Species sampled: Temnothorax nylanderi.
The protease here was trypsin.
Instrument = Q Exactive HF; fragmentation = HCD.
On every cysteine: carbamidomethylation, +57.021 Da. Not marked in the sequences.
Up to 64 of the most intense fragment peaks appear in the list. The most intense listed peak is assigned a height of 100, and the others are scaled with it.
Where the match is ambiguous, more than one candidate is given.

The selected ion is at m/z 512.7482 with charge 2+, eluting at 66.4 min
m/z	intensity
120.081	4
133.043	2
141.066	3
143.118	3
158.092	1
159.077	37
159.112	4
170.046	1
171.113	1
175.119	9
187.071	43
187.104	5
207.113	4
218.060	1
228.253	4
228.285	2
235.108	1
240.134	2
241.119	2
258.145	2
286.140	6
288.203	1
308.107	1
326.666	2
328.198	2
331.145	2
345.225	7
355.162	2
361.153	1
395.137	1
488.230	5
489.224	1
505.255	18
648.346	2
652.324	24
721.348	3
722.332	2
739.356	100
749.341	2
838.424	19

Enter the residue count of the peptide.
The peptide is 9 residues long.

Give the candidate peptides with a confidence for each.
DAVSFCGLR (99%)

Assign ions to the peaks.
120.08,immonium F
133.04,immonium C(cam)
143.12,int. AV-CO
158.09,y1-NH3
159.08,a2
171.11,int. AV
175.12,y1
187.07,b2
207.11,int. SF-CO
218.06,int. CG
235.11,int. SF
258.15,a3
286.14,b3
288.20,y2
308.11,int. FC
326.67,y5^2
328.20,y3-NH3
331.15,int. CGL
345.23,y3
355.16,b4-H2O
395.14,int. SFC
488.23,y4-NH3
505.26,y4
652.32,y5
721.35,y6-H2O
722.33,y6-NH3
739.36,y6
838.42,y7

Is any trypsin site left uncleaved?
Zero missed sites.

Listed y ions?
y1, y2, y3, y4, y5, y6 and y7.